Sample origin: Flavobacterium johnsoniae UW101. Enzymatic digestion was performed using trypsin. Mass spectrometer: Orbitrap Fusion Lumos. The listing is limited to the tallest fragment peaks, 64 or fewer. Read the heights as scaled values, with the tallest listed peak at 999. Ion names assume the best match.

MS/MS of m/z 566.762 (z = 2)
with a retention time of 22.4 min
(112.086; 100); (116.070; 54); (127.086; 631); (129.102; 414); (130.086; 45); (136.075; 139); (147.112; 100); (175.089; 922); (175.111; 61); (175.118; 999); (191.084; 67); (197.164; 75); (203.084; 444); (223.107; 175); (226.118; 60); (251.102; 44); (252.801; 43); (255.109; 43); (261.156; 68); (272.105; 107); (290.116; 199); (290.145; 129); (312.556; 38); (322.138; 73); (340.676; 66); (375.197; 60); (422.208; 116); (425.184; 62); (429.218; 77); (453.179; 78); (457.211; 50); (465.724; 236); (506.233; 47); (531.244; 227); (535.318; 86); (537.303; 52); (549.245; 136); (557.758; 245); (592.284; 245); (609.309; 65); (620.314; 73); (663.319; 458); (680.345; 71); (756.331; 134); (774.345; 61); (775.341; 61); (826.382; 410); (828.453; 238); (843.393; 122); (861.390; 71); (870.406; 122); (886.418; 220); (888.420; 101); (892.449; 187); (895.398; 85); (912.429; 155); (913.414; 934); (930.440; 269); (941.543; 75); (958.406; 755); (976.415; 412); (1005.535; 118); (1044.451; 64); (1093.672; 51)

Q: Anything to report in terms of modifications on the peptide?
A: None.

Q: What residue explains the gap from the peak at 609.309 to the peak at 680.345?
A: Gap: 71.036 | Match: alanine (A) | Residue mass: 71.037

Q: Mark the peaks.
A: 175.118 = y1 +R, 290.145 = y2 +D, 609.309 = y4 +YR, 680.345 = y5 +A, 340.676 = y5^2, 422.208 = y6^2 +Y, 930.440 = y7 +S, 465.724 = y7^2, 531.244 = y8^2 +M, 203.084 = b2 +AM, 290.116 = b3 +S, 453.179 = b4 +Y, 958.406 = b8, 429.218 = y3-17, 592.284 = y4-17, 663.319 = y5-17, 826.382 = y6-17, 912.429 = y7-18, 913.414 = y7-17, 457.211 = y7-17^2, 1044.451 = y8-17, 272.105 = b3-18, 175.089 = a2, 425.184 = a4, 557.758 = precursor-18^2, 223.107 = SY-28 internal, 251.102 = SY internal, 322.138 = SYA internal, 506.233 = AYRD internal, 112.086 = Imm-R-17, 136.075 = Imm-Y

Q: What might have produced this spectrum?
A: AMSYAYRDR
Assignment confidence: 99%
Other contenders: none found

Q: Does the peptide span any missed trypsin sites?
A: Missed sites: 1, after R7.

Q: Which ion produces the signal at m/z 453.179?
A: m/z 453.179 = b4; the first 4 residues (AMSY), charge 1+.

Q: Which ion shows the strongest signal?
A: The identity of the m/z 175.118 peak is y1: the last residue (R), charge 1+.

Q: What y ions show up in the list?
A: y1, y2, y4, y5, y6, y7 and y8.